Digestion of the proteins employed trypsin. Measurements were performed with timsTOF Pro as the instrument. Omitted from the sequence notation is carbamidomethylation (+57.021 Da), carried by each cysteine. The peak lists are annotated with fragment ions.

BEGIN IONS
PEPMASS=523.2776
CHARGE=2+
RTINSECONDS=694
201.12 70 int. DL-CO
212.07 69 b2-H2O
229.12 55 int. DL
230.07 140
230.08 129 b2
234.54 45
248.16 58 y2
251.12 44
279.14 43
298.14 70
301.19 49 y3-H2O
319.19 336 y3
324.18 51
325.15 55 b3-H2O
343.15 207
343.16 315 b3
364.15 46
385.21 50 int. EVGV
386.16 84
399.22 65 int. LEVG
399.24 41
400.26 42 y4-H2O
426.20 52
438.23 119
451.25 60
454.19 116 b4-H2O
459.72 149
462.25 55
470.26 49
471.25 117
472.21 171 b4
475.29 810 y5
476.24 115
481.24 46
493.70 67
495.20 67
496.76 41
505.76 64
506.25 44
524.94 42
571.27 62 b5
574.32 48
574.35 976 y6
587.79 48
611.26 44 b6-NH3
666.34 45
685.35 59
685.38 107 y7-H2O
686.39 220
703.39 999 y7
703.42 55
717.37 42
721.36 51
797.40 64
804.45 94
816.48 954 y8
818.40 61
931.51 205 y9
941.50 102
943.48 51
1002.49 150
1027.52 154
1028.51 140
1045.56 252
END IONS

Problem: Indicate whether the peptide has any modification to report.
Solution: The answer is no.

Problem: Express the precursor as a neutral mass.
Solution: Subtract 1.00728 from the m/z and multiply the result by 2: 1044.541 Da.

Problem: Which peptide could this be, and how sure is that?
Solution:
1. NDLEVGVATK [99%]